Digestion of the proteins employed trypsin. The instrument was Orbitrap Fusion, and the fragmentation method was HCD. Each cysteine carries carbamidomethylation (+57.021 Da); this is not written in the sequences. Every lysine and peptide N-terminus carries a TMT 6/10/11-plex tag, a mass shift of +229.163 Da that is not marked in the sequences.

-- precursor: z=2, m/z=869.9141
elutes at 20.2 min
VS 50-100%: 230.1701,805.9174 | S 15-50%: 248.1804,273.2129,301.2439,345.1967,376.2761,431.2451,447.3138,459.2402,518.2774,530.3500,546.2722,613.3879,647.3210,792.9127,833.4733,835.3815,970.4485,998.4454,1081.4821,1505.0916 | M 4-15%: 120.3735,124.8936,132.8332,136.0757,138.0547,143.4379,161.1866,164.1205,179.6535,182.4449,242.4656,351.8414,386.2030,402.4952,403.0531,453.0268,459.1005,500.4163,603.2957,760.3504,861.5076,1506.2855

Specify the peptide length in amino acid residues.
Residue count: 11.

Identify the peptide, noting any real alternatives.
DNSTMGYM[Oxidation]M[Oxidation]AK
Estimated confidence: 99%

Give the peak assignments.
y1+ (376.2761), y2+ (447.3138), b1+ (345.1967), b2+ (459.2402), b3+ (546.2722), b4+ (647.3210), b6+ (835.3815), b7+ (998.4454), y3-CH4SO+ (530.3500), b5-H2O+ (760.3504), b8-CH4SO+ (1081.4821), a2+ (431.2451), a3+ (518.2774), a7+ (970.4485), immonium Y (136.0757), cleaved tag (230.1701)

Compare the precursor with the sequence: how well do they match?
Taking 869.9144 as the calculated m/z, the error equals -0.3 ppm.

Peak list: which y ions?
y1 and y2.

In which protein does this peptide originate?
Heat shock protein HSP 90-beta (Hsp90ab1, P34058), residues 613 to 623; the same sequence is also encoded elsewhere (other genes: 2).